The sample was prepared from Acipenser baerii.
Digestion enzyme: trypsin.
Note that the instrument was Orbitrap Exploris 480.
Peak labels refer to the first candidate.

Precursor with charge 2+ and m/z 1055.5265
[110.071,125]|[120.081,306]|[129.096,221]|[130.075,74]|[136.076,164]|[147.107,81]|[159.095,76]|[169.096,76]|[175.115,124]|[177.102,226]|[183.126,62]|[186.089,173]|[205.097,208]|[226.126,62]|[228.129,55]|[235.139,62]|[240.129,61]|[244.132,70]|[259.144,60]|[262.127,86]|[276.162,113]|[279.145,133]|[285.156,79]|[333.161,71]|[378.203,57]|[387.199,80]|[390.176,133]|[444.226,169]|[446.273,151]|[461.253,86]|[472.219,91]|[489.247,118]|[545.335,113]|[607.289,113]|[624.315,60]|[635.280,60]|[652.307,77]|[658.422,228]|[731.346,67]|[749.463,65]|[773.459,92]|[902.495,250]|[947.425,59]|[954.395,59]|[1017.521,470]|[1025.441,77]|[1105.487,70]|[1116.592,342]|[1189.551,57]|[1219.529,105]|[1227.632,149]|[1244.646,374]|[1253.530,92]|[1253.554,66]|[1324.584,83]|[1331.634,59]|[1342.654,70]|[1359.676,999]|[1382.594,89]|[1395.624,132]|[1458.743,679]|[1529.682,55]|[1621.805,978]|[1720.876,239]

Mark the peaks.
276.162 (y2 +TR); 446.273 (y4 +AV); 545.335 (y5 +V); 658.422 (y6 +I); 773.459 (y7 +D); 902.495 (y8 +E); 1017.521 (y9 +D); 1116.592 (y10 +V); 1244.646 (y11 +Q); 1359.676 (y12 +D); 1458.743 (y13 +V); 1621.805 (y14 +Y); 1720.876 (y15 +V); 205.097 (b2 +GF); 390.176 (b4 +GQ); 489.247 (b5 +V); 652.307 (b6 +Y); 259.144 (y2-17); 1227.632 (y11-17); 1342.654 (y12-17); 472.219 (b5-17); 635.280 (b6-17); 177.102 (a2); 461.253 (a5); 624.315 (a6); 285.156 (int. GQV); 120.081 (Imm-F); 136.076 (Imm-Y)

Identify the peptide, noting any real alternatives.
GFGQVYVDQVDEDIVAVTR [0.99]

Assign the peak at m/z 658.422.
The m/z 658.422 peak is y6, meaning the last 6 residues (IVAVTR), charge 1+.